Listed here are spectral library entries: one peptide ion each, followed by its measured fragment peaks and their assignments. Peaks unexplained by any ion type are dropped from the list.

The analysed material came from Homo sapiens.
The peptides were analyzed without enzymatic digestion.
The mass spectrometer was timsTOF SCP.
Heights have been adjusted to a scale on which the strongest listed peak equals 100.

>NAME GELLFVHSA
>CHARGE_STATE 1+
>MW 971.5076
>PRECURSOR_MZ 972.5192
237.134,7 "VH internal"
261.162,4 "LF internal"
296.139,14 "y3-H2O"
300.158,36 "b3"
314.149,89 "y3"
356.218,5 "ELL internal"
374.250,10 "LLF internal"
384.206,14 "FVH internal"
395.213,8 "y4-H2O"
413.225,100 "y4"
473.308,9 "LLFV internal"
497.287,9 "LFVH internal"
532.314,28 "a5"
560.309,98 "b5"
631.383,38 "a6"
659.376,61 "b6"
673.371,35 "y6"
768.438,52 "y7-H2O"
786.450,32 "y7"
796.439,78 "b7"
855.478,14 "a8"
865.458,7 "b8-H2O"
883.474,50 "b8"
915.513,7 "y8"
//
Conf.: 0.85
Close rivals: GELFLVHSA [0.10]

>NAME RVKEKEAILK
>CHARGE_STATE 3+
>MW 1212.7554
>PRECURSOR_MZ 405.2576
260.199,2 "y2"
399.252,2 "precursor-H2O+++"
421.250,2 "b7++"
513.304,1 "b4"
573.357,2 "y5"
641.410,4 "b5"
701.458,2 "y6"
770.445,4 "b6"
926.582,4 "a8"
954.575,17 "b8"
1049.638,2 "b9-H2O"
1067.658,18 "b9"
1213.770,100 "precursor"
//
Conf.: 0.99

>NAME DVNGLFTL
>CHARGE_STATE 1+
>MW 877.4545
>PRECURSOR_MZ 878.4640
249.126,5 "FT internal"
285.158,18 "NGL internal"
318.182,7 "GLF internal"
329.149,11 "b3"
358.175,6 "a4"
362.210,13 "y3-H2O"
368.155,4 "b4-H2O"
369.145,8 "b4-NH3"
380.218,7 "y3"
384.223,5 "VNGL internal"
386.169,100 "b4"
419.230,13 "GLFT internal"
432.226,9 "NGLF internal"
471.258,66 "a5"
481.240,11 "b5-H2O"
482.228,22 "b5-NH3"
499.252,71 "b5"
532.317,5 "y5-H2O"
550.320,10 "y5"
618.324,22 "a6"
628.318,6 "b6-H2O"
629.297,28 "b6-NH3"
646.321,29 "b6"
664.370,14 "y6"
719.372,5 "a7"
729.354,7 "b7-H2O"
730.350,17 "b7-NH3"
747.370,24 "b7"
860.466,49 "precursor-H2O"
//
Conf.: 0.99

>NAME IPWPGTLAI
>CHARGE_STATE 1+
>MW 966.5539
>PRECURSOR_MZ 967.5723
369.220,9 "a3"
397.228,7 "b3"
417.278,2 "y4"
440.252,16 "PGTLA internal"
466.283,2 "a4"
494.273,1 "b4"
539.259,4 "PWPGT internal"
551.294,4 "b5"
553.338,7 "y6-H2O"
571.346,100 "y6"
624.351,5 "a6"
634.340,3 "b6-H2O"
652.345,12 "b6"
737.434,8 "a7"
747.427,2 "b7-H2O"
757.427,33 "y7"
765.437,17 "b7"
808.476,4 "a8"
836.467,14 "b8"
854.479,20 "y8"
949.542,5 "precursor-H2O"
//
Conf.: 0.99